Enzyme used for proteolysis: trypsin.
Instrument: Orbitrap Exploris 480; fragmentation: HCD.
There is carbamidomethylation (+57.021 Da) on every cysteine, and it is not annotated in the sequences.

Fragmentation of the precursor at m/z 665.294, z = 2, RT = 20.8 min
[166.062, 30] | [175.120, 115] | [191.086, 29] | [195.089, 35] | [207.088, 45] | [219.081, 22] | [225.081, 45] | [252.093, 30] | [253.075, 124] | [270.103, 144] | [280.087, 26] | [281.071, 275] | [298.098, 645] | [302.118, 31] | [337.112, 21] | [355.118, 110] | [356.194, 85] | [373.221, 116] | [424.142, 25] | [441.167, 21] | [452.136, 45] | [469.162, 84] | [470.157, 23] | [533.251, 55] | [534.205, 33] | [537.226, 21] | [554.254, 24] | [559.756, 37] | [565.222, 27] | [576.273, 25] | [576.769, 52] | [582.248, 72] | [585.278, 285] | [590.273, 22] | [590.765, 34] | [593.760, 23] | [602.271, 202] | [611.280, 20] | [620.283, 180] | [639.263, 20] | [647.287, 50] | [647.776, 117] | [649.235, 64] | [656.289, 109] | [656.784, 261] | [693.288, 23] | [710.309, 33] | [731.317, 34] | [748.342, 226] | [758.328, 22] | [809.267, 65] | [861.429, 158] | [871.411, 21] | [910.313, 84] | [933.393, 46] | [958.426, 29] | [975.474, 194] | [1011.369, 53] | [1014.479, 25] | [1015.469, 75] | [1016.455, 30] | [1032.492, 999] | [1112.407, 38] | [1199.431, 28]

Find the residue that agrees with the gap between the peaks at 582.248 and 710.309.
With a residue mass of 128.059, glutamine (Q) matches the gap of 128.061.

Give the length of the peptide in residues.
The peptide has 11 residues.

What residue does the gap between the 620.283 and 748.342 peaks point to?
Taking the difference yields 128.059, in agreement with glutamine (Q), residue mass 128.059.

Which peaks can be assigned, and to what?
1032.492 y9, 298.098 b2, 585.278 y10++, 656.784 precursor-NH3++, 748.342 y6, 602.271 y5-H2O, 975.474 y8, 620.283 y5, 861.429 y7, 270.103 a2, 373.221 y3, 175.120 y1, 355.118 b3, 656.289 precursor-H2O++, 356.194 y3-NH3, 469.162 b4, 1015.469 y9-NH3, 582.248 b5, 533.251 y4, 576.769 y10-NH3++, 452.136 b4-NH3, 195.089 internal-HG, 731.317 y6-NH3, 710.309 b6, 565.222 b5-NH3, 280.087 b2-H2O, 576.273 y10-H2O++, 1014.479 y9-H2O, 554.254 a5, 693.288 b6-NH3, 441.167 a4, 337.112 b3-H2O

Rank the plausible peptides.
{"CHGNLQSCPTR": "99%"}

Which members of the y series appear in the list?
y1, y3, y4, y5, y6, y7, y8, y9 and y10.

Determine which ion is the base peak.
The ion at m/z 1032.492 is y9, corresponding to the last 9 residues (GNLQSCPTR), charge 1+.

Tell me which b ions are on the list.
b2, b3, b4, b5 and b6.

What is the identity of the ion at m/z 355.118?
The peak at m/z 355.118 is assigned to b3, which represents the first 3 residues (CHG), charge 1+.